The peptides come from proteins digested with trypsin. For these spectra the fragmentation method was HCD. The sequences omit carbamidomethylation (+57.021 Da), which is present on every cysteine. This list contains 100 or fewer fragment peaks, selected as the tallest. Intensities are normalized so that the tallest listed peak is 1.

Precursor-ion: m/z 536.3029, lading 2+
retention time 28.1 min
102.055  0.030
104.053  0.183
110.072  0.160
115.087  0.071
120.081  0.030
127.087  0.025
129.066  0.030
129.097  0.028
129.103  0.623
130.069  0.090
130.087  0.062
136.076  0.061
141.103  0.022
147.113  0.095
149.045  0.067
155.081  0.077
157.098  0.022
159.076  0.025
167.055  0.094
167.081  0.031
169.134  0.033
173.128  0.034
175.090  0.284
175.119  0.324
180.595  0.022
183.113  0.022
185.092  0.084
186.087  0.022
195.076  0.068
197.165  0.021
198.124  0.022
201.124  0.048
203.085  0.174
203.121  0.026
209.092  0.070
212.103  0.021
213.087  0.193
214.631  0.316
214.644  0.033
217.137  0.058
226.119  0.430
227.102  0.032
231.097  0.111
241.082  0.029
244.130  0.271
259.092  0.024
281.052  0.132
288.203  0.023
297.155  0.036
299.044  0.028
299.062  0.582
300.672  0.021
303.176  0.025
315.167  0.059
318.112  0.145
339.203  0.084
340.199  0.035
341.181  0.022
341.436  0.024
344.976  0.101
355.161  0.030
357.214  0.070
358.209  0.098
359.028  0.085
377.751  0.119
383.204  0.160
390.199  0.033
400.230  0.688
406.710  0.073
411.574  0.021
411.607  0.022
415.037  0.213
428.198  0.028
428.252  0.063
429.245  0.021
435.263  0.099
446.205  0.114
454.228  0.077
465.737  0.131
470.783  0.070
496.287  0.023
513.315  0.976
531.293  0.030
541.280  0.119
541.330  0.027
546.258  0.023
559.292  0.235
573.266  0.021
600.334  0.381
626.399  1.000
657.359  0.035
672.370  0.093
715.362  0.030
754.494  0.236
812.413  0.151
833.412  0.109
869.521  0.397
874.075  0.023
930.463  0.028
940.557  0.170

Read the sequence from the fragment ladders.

Precursor record: m/z 536.3029 | charge 2+ | neutral mass 1070.591 Da.

From a start of water plus a proton (19.018), the y ions read from the C-terminal end:
y1 175.119: +156.101 = R
y2 303.176: +128.057 = Q
y3 400.230: +97.054 = P
y4 513.315: +113.085 = L/I
y5 626.399: +113.084 = L/I
y6 754.494: +128.095 = K
y7 869.521: +115.027 = D
y8 940.557: +71.036 = A
From the last y ion up to MH+: 131.04 = M

b ladder (N-terminus first), start = proton (1.007):
b2 203.085: +202.078 = maybe A + M, or D + S, or T + T; order not shown
b3 318.112: +115.027 = D
b4 446.205: +128.093 = K
b5 559.292: +113.087 = L/I
b6 672.370: +113.078 = L/I
What remains between the final b ion and the whole peptide (MH+, less water)? 381.22 = a gap of unknown composition

The spectrum matches MADKILPQR, whose calculated mass is 1070.591 Da. Telling L from I takes more than these masses.

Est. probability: 99%
What each peak is: [(626.399, "y(5)"), (513.315, "y(4)"), (400.230, "y(3)"), (226.119, "internal-PQ"), (869.521, "y(7)"), (175.119, "y(1)"), (175.090, "a(2)"), (244.130, "internal-DK"), (754.494, "y(6)"), (559.292, "b(5)"), (104.053, "imm(M)"), (203.085, "b(2)"), (940.557, "y(8)"), (383.204, "y(3)-NH3"), (318.112, "b(3)"), (377.751, "y(6)^2+"), (541.280, "b(5)-H2O"), (446.205, "b(4)"), (435.263, "y(7)^2+"), (672.370, "b(6)"), (339.203, "internal-LPQ"), (357.214, "internal-DKI"), (470.783, "y(8)^2+"), (428.252, "internal-ADKI"), (315.167, "internal-ADK"), (531.293, "a(5)"), (428.198, "b(4)-H2O"), (303.176, "y(2)"), (496.287, "y(4)-NH3"), (198.124, "internal-PQ-CO")]